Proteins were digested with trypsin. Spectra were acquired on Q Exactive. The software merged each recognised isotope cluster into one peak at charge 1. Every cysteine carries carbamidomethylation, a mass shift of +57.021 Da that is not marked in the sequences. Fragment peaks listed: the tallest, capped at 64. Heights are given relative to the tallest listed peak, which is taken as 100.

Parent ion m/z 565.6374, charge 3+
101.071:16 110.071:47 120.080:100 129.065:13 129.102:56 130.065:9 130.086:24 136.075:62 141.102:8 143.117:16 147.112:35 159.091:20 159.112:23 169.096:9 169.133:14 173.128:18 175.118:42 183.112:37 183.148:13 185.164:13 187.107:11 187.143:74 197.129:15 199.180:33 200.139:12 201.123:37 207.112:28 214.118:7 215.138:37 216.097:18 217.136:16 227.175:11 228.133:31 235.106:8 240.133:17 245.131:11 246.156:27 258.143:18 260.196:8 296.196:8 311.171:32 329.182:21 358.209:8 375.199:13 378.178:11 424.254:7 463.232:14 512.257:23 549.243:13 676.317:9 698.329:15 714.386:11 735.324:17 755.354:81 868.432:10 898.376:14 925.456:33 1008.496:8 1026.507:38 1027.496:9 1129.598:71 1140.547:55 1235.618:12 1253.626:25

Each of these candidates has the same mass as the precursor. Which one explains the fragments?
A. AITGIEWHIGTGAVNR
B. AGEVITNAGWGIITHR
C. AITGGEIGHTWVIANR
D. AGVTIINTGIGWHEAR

Answer: D (AGVTIINTGIGWHEAR).

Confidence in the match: high
Peaks accounted for:
mz,ion
101.071,a(2)
110.071,immonium H
129.065,b(2)
159.091,immonium W
175.118,y(1)
200.139,a(3)
228.133,b(3)
240.133,internal-GVT-18
246.156,y(2)
258.143,internal-GVT
311.171,b(4)-18
329.182,b(4)
375.199,y(3)
378.178,y(6)^2
424.254,b(5)-18
463.232,y(8)^2
512.257,y(4)
698.329,y(5)
755.354,y(6)
868.432,y(7)
925.456,y(8)
1008.496,y(9)-18
1026.507,y(9)
1140.547,y(10)
1235.618,y(11)-18
1253.626,y(11)